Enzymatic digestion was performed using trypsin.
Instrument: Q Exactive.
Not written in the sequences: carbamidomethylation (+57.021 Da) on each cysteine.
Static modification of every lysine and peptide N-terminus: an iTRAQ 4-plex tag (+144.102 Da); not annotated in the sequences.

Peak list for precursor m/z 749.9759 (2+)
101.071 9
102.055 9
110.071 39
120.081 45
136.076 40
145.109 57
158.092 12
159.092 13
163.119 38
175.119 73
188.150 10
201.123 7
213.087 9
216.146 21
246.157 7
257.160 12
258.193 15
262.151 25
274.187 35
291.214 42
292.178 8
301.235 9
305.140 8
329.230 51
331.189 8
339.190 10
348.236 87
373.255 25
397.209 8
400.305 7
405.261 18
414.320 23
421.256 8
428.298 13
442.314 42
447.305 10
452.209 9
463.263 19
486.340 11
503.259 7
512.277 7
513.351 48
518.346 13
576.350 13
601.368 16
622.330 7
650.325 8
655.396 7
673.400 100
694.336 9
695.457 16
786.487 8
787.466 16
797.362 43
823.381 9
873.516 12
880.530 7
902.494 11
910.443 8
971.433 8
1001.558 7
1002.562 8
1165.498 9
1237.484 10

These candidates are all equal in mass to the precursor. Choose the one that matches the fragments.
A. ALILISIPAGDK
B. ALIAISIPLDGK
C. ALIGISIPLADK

B fits best. Matching the b and y ions to the spectrum gives 5 for A, 11 for B and 4 for C.

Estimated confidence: almost certain, 99%
Matched peaks: 145.109 [tag ion]; 188.150 [a1]; 201.123 [internal-IS]; 216.146 [b1]; 274.187 [y1-NH3]; 291.214 [y1]; 301.235 [a2]; 329.230 [b2]; 348.236 [y2]; 414.320 [a3]; 442.314 [b3]; 463.263 [y3]; 513.351 [b4]; 576.350 [y4]; 673.400 [y5]; 695.457 [b6-H2O]; 786.487 [y6]; 873.516 [y7]